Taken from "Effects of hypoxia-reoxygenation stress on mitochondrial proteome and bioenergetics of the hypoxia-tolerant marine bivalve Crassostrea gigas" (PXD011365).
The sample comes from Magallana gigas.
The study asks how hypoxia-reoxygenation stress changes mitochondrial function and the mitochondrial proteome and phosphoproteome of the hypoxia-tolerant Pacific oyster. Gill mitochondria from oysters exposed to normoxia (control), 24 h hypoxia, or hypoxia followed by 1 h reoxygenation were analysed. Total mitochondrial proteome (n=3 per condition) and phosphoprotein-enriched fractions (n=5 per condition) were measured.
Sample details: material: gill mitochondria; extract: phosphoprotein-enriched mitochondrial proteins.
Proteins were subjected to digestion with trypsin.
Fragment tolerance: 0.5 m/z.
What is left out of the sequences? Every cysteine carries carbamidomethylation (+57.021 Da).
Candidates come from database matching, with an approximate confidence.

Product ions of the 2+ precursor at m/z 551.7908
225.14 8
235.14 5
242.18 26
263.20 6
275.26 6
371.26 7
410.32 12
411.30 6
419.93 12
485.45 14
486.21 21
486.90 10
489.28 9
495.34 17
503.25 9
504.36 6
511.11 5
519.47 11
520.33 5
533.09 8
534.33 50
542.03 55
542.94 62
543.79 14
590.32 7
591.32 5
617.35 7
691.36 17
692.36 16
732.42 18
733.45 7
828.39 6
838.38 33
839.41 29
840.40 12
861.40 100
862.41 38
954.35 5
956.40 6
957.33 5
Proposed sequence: LQEDQTIQK (prob. 0.99)
Modified residues: none | Elemental formula: C46H79N13O18 | Monoisotopic mass: 1101.5666 Da | Precursor error: +0.4 ppm | Backbone bonds with an ion: 7 of 8 | Precursor neutral mass: 1101.567 Da | Stretches of unproven order: T6-I7
Fragment assignments:
225.14 b2-17
242.18 b2
275.26 y2
486.21 b4
489.28 y4
495.34 y8^2
542.94 prec-18^2
617.35 y5
732.42 y6
733.45 y6 13C
828.39 b7
861.40 y7
862.41 y7 13C
956.40 b8
957.33 b8 13C